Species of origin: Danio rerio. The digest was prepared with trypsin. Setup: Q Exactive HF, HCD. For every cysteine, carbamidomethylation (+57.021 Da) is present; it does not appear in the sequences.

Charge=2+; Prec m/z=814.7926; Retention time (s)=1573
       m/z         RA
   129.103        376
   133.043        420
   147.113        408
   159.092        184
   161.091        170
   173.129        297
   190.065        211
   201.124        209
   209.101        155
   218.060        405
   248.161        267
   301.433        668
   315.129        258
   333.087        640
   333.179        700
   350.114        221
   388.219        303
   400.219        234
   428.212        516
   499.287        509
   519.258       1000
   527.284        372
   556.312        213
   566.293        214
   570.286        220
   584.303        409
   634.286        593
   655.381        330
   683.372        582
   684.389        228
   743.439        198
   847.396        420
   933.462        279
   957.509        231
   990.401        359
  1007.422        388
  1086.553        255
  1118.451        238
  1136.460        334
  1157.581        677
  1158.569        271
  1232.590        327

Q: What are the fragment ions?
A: 147.113: y1 +K | 333.179: y3 +GE | 519.258: y4 +W | 634.286: y5 +D | 847.396: y7 +NV | 1007.422: y8 +C | 1136.460: y9 +E | 218.060: b2 +CG | 333.087: b3 +D | 129.103: y1-H2O | 990.401: y8-NH3 | 1118.451: y9-H2O | 133.043: a1 | 190.065: a2 | 159.092: immonium W

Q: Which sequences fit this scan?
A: CGDCECNVDWGEK (0.99)

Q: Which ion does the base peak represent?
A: mz=519.258; ion=y4; description=the last 4 residues (WGEK), charge 1+

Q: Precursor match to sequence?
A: Calculated m/z 814.7923 implies an error of +0.3 ppm.

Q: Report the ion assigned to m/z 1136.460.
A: Ion y9 is the peak at m/z 1136.460: the last 9 residues (ECNVDWGEK), charge 1+.